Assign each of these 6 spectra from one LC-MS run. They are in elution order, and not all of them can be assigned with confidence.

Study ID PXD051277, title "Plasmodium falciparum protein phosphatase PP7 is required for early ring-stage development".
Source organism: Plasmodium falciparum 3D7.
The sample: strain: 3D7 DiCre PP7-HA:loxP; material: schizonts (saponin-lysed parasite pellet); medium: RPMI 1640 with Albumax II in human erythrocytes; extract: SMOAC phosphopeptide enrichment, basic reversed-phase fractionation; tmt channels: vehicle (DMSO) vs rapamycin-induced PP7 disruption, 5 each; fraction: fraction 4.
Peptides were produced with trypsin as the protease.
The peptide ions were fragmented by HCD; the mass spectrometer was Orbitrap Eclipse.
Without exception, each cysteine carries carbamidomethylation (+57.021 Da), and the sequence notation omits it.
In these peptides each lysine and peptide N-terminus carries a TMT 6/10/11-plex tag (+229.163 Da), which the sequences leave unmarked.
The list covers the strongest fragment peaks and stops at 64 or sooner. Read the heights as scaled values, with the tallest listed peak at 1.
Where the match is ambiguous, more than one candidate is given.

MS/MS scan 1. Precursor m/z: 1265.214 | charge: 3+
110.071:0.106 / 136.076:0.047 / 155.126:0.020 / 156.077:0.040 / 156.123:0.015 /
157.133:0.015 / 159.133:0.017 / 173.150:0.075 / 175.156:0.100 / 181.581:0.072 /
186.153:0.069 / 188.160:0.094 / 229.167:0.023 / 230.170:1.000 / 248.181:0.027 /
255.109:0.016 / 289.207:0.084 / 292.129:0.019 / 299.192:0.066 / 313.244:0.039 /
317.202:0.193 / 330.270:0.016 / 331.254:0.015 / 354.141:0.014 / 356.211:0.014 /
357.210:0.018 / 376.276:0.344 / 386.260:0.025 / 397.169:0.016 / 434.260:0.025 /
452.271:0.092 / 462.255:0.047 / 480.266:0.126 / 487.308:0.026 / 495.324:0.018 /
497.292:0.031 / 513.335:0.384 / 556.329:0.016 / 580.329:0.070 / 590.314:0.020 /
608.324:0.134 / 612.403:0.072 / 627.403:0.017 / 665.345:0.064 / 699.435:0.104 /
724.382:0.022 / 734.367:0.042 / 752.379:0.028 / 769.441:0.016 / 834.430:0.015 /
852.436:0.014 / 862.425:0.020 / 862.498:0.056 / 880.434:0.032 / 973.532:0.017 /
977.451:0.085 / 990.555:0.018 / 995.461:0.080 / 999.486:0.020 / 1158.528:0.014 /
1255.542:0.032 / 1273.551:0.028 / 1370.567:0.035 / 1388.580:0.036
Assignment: SYQGSQDYDDKES(+79.97)VNS(+79.97)S(+79.97)SQQYSVHK (less likely); or SYQGSQDYDDKESVNS(+79.97)S(+79.97)S(+79.97)QQYSVHK (less likely); or SYQGSQDYDDKES(+79.97)VNSS(+79.97)S(+79.97)QQYSVHK (less likely); or SYQGSQDYDDKES(+79.97)VNS(+79.97)SS(+79.97)QQYSVHK (less likely)
Localization is not certain.
Organism: Plasmodium falciparum
Ion assignments for the first candidate: 230.170 [cleaved tag], 513.335 [y2+], 376.276 [y1+], 317.202 [b1+], 608.324 [b3+], 480.266 [b2+], 110.071 [imm H], 699.435 [y4+], 452.271 [a2+], 977.451 [b7-H2O+], 289.207 [a1+], 995.461 [b7+], 612.403 [y3+], 580.329 [a3+], 665.345 [b4+], 862.498 [y5+], 136.076 [imm Y], 462.255 [b2-H2O+], 734.367 [b5-H2O+], 1388.580 [b10+], 1370.567 [b10-H2O+], 1255.542 [b9-H2O+], 880.434 [b6+], 752.379 [b5+], 1273.551 [b9+], 487.308 [internal-KE], 724.382 [a5+], 590.314 [b3-H2O+], 862.425 [b6-H2O+], 292.129 [internal-YQ], 495.324 [y2-H2O+], 990.555 [y6+], 973.532 [y6-NH3+], 852.436 [a6+], 1158.528 [b8+]

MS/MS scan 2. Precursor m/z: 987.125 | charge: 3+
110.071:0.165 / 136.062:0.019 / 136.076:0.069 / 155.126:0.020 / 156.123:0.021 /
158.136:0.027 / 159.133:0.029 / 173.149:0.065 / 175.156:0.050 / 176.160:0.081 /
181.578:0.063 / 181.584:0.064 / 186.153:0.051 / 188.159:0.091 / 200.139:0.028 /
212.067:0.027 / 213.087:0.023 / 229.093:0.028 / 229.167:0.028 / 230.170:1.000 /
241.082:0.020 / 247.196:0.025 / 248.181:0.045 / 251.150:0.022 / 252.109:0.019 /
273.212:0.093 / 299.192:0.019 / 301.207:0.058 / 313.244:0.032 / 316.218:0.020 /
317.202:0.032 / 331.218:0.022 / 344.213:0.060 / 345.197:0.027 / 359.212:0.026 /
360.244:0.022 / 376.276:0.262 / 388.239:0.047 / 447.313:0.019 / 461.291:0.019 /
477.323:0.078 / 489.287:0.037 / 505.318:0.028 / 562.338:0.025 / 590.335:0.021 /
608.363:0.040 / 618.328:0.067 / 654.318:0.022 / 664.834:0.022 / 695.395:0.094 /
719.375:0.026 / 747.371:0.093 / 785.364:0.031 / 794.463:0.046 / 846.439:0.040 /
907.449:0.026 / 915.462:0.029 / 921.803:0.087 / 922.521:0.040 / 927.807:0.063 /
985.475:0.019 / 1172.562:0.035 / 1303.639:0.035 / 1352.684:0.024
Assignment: ASTEEVS(+79.97)QERSENS(+79.97)IQVSMTK isolated at M+1 (about even); or ASTEEVS(+79.97)QERS(+79.97)ENSIQVSMTK isolated at M+1 (about even)
Localization is not certain.
Organism: Plasmodium falciparum
Ion assignments for the first candidate: 230.170 [cleaved tag], 376.276 [y1+], 695.395 [y4+], 273.212 [a1+], 747.371 [b5+], 477.323 [y2+], 618.328 [b4+], 301.207 [b1+], 388.239 [b2+], 794.463 [y5+], 608.363 [y3+], 922.521 [y6+], 846.439 [b6+], 489.287 [b3+], 1172.562 [b9-H3PO4+], 915.462 [b7-H3PO4+], 719.375 [a5+], 360.244 [a2+], 664.834 [b10-H3PO4++], 590.335 [a4+], 461.291 [a3+]

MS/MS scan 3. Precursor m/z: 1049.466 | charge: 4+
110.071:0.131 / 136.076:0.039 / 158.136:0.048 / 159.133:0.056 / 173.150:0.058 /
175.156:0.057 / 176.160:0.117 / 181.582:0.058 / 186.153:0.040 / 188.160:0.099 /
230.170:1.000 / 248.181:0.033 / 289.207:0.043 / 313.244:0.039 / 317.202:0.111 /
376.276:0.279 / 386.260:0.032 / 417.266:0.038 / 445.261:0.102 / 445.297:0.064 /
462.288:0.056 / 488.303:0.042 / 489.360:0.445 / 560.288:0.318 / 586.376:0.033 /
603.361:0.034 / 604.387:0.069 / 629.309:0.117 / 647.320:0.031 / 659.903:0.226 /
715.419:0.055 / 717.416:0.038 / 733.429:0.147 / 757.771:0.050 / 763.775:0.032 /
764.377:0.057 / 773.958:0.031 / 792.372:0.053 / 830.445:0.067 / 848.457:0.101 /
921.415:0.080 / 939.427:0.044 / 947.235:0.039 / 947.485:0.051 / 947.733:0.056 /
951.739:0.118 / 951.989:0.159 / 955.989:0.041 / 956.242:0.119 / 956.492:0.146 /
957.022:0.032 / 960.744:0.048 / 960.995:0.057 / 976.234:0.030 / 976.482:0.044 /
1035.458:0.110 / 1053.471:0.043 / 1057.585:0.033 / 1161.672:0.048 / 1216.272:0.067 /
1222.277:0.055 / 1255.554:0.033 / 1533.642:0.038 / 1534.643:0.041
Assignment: SQDSYENHT(+79.97)Y(+79.97)DKS(+79.97)NNS(+79.97)IDLKDEDIK (more likely than not)
Ion assignments: 230.170 [cleaved tag], 489.360 [y2+], 560.288 [b3+], 376.276 [y1+], 659.903 [y7++], 733.429 [y4+], 110.071 [imm H], 629.309 [b4-H2O+], 317.202 [b1+], 1035.458 [b7-H2O+], 445.261 [b2+], 848.457 [y5+], 921.415 [b6-H2O+], 604.387 [y3+], 830.445 [y5-H2O+], 715.419 [y4-H2O+], 792.372 [b5-H2O+], 939.427 [b6+], 1053.471 [b7+], 289.207 [a1+], 136.076 [imm Y], 417.266 [a2+], 717.416 [y8++], 603.361 [y6++], 586.376 [y3-H2O+], 773.958 [y9++], 647.320 [b4+]

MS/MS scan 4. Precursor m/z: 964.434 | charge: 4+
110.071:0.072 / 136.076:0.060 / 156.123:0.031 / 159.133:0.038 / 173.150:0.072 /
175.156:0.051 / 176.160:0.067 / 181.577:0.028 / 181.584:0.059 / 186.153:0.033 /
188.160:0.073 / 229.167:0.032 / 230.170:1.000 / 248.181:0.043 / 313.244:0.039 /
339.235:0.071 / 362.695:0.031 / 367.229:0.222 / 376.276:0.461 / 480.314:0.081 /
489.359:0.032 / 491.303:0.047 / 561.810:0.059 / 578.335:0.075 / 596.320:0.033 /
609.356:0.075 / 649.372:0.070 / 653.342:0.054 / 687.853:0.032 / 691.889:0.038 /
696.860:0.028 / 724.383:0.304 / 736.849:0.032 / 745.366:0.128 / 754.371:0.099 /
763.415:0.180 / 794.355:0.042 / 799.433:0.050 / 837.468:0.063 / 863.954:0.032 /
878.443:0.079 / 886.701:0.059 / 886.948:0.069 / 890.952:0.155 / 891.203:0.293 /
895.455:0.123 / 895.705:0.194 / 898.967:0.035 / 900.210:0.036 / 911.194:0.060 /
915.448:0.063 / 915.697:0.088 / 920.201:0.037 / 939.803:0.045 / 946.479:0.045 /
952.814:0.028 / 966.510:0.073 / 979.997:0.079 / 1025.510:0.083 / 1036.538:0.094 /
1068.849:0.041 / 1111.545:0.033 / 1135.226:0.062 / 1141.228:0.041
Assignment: HLEDLERS(+79.97)NS(+79.97)DIYS(+79.97)ESQKFDNASDK (more likely than not); or HLEDLERS(+79.97)NS(+79.97)DIYSES(+79.97)QKFDNASDK (less likely); or HLEDLERS(+79.97)NSDIY(+79.97)S(+79.97)ESQKFDNASDK (less likely)
Localization is not certain.
Organism: Plasmodium falciparum
Ion assignments for the first candidate: 230.170 [cleaved tag], 376.276 [y1+], 724.383 [b4+], 367.229 [b1+], 763.415 [y5+], 1036.538 [y14-H3PO4++], 1025.510 [y7+], 480.314 [b2+], 979.997 [y13-H3PO4++], 878.443 [y6+], 578.335 [y3+], 609.356 [b3+], 966.510 [b6+], 110.071 [imm H], 339.235 [a1+], 649.372 [y4+], 837.468 [b5+], 136.076 [imm Y], 561.810 [b7++], 653.342 [b9-H3PO4++], 799.433 [y10++], 491.303 [y2+], 794.355 [b11-H3PO4++], 691.889 [y8++], 596.320 [b8-H3PO4++], 863.954 [y11++], 362.695 [b4++]

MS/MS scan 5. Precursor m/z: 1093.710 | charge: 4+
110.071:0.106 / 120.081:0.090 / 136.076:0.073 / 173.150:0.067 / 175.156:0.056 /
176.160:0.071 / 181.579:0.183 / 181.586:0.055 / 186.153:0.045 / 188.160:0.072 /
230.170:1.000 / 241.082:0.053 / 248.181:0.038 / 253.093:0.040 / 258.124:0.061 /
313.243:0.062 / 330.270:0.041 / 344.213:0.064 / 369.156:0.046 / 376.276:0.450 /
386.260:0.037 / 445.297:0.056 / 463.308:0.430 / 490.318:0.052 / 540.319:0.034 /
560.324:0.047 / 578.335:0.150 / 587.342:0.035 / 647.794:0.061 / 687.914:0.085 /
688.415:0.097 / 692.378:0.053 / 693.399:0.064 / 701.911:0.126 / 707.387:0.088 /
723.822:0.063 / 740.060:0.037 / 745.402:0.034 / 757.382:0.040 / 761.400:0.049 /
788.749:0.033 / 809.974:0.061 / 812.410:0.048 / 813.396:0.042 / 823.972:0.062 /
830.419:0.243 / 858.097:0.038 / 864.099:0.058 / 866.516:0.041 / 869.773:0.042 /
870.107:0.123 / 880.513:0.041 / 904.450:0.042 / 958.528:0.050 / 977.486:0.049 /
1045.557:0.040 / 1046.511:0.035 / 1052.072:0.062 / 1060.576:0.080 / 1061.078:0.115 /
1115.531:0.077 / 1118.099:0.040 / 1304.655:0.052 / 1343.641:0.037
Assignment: SRQGTQASKPFLSSADNEEDEES(+79.97)S(+79.97)FS(+79.97)S(+79.97)NDSK (more likely than not); or SRQGTQASKPFLSS(+79.97)ADNEEDEES(+79.97)SFS(+79.97)S(+79.97)NDSK (less likely); or SRQGTQASKPFLSS(+79.97)ADNEEDEES(+79.97)S(+79.97)FSS(+79.97)NDSK (less likely)
Localization is not certain.
Ion assignments for the first candidate: 230.170 [cleaved tag], 376.276 [y1+], 463.308 [y2+], 578.335 [y3+], 701.911 [b9++], 870.107 [b20+++ 13C], 1061.078 [b16++ 13C], 120.081 [imm F], 707.387 [b16+++], 1060.576 [b16++], 693.399 [b9-NH3++], 823.972 [b11++], 1052.072 [b16-NH3++], 445.297 [y2-H2O+], 692.378 [y4+], 958.528 [b7+], 761.400 [y5-H3PO4+], 560.324 [y3-H2O+], 869.773 [b20+++], 880.513 [b12++], 1045.557 [b8+], 587.342 [b12+++], 745.402 [b17+++]

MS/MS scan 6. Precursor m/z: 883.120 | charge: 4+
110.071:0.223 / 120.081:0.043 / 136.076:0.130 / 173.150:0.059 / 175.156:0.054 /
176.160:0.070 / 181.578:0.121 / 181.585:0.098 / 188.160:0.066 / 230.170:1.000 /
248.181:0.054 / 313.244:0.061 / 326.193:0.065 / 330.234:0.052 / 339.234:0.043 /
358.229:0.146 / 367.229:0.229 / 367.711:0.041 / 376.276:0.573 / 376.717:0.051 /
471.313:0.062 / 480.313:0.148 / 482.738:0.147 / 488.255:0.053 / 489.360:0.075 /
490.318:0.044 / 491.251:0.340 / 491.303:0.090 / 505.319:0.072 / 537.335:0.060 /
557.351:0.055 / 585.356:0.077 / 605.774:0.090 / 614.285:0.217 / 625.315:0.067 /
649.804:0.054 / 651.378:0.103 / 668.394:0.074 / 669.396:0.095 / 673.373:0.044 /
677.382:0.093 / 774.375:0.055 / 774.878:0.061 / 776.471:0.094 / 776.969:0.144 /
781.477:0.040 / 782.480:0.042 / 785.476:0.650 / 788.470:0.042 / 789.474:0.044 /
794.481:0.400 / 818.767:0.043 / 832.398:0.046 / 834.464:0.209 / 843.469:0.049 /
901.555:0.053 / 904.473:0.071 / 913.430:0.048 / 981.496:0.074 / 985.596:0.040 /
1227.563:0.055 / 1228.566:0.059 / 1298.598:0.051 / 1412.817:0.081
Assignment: HIGNTNDMDAIYNGPS(+79.97)DVS(+79.97)HGS(+79.97)TWDK (less likely); or HIGNTNDMDAIYNGPS(+79.97)DVS(+79.97)HGST(+79.97)WDK (less likely); or HIGNTNDMDAIY(+79.97)NGPSDVS(+79.97)HGS(+79.97)TWDK (less likely); or HIGNTNDMDAIY(+79.97)NGPSDVS(+79.97)HGST(+79.97)WDK (less likely)
Localization is not certain.
Ion assignments for the first candidate: 230.170 [cleaved tag], 376.276 [y1+], 491.251 [b7++], 367.229 [b1+], 110.071 [imm H], 614.285 [b9++], 480.313 [b2+], 482.738 [b7-NH3++], 136.076 [imm Y], 651.378 [b4+], 677.382 [y3+], 605.774 [b9-NH3++], 491.303 [y2+], 981.496 [b7+], 904.473 [y6-H3PO4+], 326.193 [b4++], 537.335 [b3+], 1228.566 [b9+ 13C], 1227.563 [b9+], 649.804 [b10++], 1298.598 [b10+], 376.717 [b5++], 913.430 [b15-NH3++], 339.234 [a1+], 367.711 [b5-H2O++]